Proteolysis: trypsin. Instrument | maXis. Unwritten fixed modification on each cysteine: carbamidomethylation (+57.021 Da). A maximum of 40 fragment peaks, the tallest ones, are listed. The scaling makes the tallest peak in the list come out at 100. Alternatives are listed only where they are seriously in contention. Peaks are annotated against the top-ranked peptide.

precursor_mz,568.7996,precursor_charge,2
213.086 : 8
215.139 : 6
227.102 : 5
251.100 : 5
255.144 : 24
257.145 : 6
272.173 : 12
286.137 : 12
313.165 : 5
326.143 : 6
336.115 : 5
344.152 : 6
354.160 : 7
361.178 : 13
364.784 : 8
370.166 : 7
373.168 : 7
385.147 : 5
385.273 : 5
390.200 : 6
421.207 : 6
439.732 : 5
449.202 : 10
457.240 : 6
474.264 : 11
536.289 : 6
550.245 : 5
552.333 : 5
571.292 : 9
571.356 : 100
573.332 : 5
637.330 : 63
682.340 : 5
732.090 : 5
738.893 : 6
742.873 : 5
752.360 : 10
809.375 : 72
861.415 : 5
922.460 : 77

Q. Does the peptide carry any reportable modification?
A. Nope.

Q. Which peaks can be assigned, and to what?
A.
922.46	y8
809.38	y7
637.33	y5
361.18	y3
286.14	IGD internal
474.26	y4
449.20	IGDY internal
752.36	y6
215.14	b2
457.24	y4-NH3
344.15	y3-NH3
336.12	GDY internal

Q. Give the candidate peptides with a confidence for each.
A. TLIGDYLGER, probability 0.99

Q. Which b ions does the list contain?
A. b2.